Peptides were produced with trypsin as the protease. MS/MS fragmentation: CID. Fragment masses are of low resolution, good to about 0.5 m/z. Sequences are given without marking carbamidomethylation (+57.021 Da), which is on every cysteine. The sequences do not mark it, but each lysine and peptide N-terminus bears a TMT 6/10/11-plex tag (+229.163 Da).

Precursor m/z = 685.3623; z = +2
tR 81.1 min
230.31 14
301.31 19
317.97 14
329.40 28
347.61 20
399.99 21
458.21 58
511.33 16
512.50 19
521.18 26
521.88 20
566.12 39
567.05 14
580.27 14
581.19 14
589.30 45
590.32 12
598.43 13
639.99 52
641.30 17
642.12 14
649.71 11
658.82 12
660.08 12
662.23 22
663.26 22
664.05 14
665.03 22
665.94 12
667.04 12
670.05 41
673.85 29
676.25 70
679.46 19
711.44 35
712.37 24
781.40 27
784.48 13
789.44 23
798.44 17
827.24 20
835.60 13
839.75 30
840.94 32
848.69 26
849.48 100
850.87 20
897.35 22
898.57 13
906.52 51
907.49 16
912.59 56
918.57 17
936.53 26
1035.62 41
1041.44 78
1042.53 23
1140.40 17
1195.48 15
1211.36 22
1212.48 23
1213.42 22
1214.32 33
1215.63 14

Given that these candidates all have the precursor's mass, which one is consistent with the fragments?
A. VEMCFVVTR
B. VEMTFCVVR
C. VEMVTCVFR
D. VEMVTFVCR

VEMVTFVCR, listed as D.

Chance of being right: 0.99
Peak identities:
301.31  a(1)
458.21  b(2)
589.30  b(3)
590.32  b(3) M+1
676.25  p-H2O++
781.40  y(6)
789.44  b(5)
912.59  y(7)
918.57  b(6)-H2O
936.53  b(6)
1035.62  b(7)
1041.44  y(8)
1042.53  y(8) M+1
1195.48  b(8)